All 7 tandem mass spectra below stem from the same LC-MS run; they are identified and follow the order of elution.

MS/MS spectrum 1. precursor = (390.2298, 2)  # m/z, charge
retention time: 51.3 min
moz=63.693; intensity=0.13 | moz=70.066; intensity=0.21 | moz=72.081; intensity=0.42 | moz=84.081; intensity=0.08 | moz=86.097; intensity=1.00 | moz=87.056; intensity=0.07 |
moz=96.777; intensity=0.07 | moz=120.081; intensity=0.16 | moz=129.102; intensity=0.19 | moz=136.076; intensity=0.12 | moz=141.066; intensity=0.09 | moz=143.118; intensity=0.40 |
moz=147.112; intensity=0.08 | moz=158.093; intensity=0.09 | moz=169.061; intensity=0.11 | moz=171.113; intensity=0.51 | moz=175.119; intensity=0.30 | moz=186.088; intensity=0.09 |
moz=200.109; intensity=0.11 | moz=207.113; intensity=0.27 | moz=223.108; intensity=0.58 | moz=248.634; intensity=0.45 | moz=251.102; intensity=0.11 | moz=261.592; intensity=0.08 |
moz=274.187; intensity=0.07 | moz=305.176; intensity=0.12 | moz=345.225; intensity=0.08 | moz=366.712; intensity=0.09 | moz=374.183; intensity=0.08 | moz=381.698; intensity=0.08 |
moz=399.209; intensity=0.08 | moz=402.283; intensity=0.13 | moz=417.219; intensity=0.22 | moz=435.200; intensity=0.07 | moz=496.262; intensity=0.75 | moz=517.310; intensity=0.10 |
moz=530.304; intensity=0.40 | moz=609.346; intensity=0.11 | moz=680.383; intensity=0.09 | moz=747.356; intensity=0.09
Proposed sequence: VALPHSR (confidence 99%)
Identified fragments: 70.066 -> imm P | 72.081 -> imm V | 86.097 -> imm L/I | 143.118 -> a2 | 158.093 -> y1-NH3 | 171.113 -> b2 | 175.119 -> y1 | 248.634 -> y4^2 | 305.176 -> y5^2 | 399.209 -> y3 | 496.262 -> y4 | 609.346 -> y5 | 680.383 -> y6

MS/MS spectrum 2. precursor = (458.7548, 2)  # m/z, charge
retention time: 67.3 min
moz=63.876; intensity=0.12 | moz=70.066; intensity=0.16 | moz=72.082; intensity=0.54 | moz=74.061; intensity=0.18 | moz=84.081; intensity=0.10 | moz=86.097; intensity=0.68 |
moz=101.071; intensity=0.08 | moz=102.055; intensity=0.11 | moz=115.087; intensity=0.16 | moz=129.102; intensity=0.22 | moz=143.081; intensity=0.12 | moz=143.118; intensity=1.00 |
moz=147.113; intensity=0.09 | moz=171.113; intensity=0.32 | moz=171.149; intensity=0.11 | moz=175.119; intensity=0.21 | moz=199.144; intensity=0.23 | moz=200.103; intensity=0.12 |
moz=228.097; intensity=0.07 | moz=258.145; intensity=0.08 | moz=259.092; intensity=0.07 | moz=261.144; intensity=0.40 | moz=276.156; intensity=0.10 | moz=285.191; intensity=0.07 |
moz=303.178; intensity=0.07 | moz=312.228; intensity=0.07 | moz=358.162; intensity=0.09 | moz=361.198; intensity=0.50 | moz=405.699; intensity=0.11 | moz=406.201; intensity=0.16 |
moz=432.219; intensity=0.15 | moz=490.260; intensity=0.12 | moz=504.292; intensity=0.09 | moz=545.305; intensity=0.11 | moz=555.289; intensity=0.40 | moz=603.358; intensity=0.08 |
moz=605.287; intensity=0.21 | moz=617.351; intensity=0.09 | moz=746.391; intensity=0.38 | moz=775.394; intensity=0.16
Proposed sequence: AVEEVIEK (confidence 98%)
Identified fragments: 72.082 -> imm V | 84.081 -> imm K-NH3 | 86.097 -> imm L/I | 102.055 -> imm E | 129.102 -> y1-H2O | 143.118 -> a2 | 147.113 -> y1 | 171.113 -> b2 | 258.145 -> y2-H2O | 259.092 -> int EE | 276.156 -> y2 | 358.162 -> int VEE | 617.351 -> y5 | 746.391 -> y6

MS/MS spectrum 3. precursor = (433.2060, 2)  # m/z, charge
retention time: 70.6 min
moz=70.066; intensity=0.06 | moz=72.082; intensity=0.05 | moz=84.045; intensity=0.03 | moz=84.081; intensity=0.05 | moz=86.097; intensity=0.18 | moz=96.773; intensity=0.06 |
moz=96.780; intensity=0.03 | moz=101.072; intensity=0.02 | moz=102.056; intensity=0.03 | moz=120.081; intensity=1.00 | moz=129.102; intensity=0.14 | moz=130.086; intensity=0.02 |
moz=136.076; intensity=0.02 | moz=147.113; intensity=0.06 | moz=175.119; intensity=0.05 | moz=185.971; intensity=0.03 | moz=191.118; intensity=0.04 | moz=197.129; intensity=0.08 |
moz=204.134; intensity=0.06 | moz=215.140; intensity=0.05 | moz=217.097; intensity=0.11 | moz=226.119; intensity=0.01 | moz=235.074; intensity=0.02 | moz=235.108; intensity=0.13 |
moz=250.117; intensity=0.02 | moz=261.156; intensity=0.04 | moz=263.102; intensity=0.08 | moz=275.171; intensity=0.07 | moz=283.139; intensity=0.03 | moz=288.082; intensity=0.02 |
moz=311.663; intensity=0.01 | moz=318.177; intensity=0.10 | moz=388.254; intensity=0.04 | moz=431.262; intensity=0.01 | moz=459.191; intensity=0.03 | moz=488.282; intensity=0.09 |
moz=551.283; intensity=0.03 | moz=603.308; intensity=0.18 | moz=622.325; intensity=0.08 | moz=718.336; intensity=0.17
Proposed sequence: FDDGLGNK (confidence 99%)
Identified fragments: 84.081 -> imm K-NH3 | 86.097 -> imm L/I | 120.081 -> imm F | 129.102 -> y1-H2O | 130.086 -> y1-NH3 | 147.113 -> y1 | 235.108 -> a2 | 261.156 -> y2 | 263.102 -> b2 | 288.082 -> int DDG | 318.177 -> y3 | 431.262 -> y4 | 488.282 -> y5 | 603.308 -> y6 | 718.336 -> y7

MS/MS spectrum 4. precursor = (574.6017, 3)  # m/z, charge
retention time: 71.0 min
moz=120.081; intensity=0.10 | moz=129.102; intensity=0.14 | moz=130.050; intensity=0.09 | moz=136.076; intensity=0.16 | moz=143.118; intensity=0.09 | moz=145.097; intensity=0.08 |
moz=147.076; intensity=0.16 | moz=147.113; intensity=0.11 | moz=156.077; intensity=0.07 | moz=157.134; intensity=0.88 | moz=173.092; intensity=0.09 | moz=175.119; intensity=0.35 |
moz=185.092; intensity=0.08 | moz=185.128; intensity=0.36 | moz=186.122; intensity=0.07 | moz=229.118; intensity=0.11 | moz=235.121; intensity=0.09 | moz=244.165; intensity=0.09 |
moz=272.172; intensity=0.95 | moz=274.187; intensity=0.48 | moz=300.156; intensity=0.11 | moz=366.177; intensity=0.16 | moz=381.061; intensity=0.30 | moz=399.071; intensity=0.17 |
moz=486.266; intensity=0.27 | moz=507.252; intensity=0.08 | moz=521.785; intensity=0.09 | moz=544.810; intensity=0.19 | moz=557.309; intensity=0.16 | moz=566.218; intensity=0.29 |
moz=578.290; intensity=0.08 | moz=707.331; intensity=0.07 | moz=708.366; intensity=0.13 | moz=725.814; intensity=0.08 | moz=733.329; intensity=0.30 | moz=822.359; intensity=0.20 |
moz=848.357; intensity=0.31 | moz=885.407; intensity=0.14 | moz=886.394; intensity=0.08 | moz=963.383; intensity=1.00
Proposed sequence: IDHLYQDPHESDPR (confidence 90%)
Identified fragments: 136.076 -> imm Y | 175.119 -> y1 | 229.118 -> b2 | 272.172 -> y2 | 366.177 -> b3 | 566.218 -> int PHESD | 725.814 -> b12^2 | 885.407 -> b7

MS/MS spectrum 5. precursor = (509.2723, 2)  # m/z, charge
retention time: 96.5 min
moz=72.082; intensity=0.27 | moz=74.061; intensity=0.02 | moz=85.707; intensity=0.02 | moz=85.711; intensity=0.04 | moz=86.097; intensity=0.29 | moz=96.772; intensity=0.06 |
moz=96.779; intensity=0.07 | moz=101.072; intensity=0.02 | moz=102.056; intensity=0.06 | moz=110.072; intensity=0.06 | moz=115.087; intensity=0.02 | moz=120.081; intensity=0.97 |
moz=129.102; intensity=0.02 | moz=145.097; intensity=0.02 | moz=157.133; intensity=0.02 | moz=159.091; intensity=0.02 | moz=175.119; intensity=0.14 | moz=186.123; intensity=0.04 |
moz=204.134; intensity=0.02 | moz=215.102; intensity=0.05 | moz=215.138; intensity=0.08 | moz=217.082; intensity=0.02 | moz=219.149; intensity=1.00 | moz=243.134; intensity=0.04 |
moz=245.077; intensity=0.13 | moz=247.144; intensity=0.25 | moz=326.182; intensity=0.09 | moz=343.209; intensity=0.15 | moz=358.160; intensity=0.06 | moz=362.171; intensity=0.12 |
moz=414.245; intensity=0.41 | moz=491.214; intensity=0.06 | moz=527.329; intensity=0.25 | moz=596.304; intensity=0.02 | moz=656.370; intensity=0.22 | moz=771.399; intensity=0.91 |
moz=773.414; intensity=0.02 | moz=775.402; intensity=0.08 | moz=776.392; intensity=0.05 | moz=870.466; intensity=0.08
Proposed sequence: FVDEIAPAR (confidence 99%)
Identified fragments: 72.082 -> imm V | 86.097 -> imm L/I | 102.056 -> imm E | 120.081 -> imm F | 175.119 -> y1 | 215.102 -> int VD | 215.138 -> int EI-CO | 217.082 -> int DE-CO | 219.149 -> a2 | 243.134 -> int EI | 245.077 -> int DE | 247.144 -> b2 | 326.182 -> y3-NH3 | 343.209 -> y3 | 358.160 -> int DEI | 362.171 -> b3 | 414.245 -> y4 | 491.214 -> b4 | 527.329 -> y5 | 656.370 -> y6 | 771.399 -> y7 | 870.466 -> y8

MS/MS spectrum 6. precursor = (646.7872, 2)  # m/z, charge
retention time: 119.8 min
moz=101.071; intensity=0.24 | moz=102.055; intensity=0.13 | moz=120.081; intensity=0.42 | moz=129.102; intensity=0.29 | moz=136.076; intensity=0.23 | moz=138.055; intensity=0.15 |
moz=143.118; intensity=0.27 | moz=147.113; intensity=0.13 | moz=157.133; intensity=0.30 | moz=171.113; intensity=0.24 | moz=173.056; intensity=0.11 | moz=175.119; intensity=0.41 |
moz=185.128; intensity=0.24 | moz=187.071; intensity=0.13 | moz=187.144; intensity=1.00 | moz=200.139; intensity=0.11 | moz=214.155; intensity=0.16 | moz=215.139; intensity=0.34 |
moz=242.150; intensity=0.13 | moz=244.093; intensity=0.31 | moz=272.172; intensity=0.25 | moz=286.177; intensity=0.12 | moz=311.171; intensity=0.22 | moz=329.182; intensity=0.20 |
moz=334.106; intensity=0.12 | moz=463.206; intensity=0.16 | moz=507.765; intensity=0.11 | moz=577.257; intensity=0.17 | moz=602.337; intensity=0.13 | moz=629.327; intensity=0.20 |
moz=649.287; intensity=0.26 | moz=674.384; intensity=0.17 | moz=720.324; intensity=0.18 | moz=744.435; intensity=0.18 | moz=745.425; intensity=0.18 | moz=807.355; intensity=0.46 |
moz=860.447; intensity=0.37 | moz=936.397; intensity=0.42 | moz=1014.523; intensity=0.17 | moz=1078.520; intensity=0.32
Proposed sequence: ADGLESAWC(+57.02)QR (confidence 99%)
Identified fragments: 101.071 -> imm Q | 102.055 -> imm E | 175.119 -> y1 | 187.071 -> b2 | 244.093 -> b3 | 463.206 -> y3 | 649.287 -> y4 | 720.324 -> y5 | 807.355 -> y6 | 936.397 -> y7

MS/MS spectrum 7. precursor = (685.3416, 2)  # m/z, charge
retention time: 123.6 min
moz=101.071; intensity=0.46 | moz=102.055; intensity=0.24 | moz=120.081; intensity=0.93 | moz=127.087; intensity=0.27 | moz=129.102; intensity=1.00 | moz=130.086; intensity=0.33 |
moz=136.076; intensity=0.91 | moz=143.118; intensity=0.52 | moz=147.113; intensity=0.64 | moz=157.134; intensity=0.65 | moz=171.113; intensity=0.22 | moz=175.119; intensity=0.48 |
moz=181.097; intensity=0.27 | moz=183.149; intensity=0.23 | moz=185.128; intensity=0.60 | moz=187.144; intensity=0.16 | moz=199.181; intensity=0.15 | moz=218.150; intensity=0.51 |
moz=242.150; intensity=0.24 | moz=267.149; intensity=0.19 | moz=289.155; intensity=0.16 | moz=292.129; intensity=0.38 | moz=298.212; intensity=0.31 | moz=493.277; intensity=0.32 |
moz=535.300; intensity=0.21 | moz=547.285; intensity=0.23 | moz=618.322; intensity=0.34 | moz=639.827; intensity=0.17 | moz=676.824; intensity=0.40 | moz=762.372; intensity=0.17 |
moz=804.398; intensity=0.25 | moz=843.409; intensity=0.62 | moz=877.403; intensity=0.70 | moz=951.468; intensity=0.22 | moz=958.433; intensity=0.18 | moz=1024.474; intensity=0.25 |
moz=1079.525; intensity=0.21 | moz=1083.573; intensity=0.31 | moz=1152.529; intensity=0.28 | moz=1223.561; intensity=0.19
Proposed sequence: RFELSEDFQAK (confidence 99%)
Identified fragments: 101.071 -> imm Q | 102.055 -> imm E | 120.081 -> imm F | 129.102 -> y1-H2O | 130.086 -> y1-NH3 | 147.113 -> y1 | 218.150 -> y2 | 493.277 -> y4 | 676.824 -> parent-NH3^2 | 762.372 -> b6 | 877.403 -> b7 | 1024.474 -> b8 | 1152.529 -> b9 | 1223.561 -> b10

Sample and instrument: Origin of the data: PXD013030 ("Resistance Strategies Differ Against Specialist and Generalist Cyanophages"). Experimental condition: organism: Synechococcus; treatment: cyanophage infection. The proteins had been digested by trypsin. Data were collected with HCD fragmentation on Q Exactive.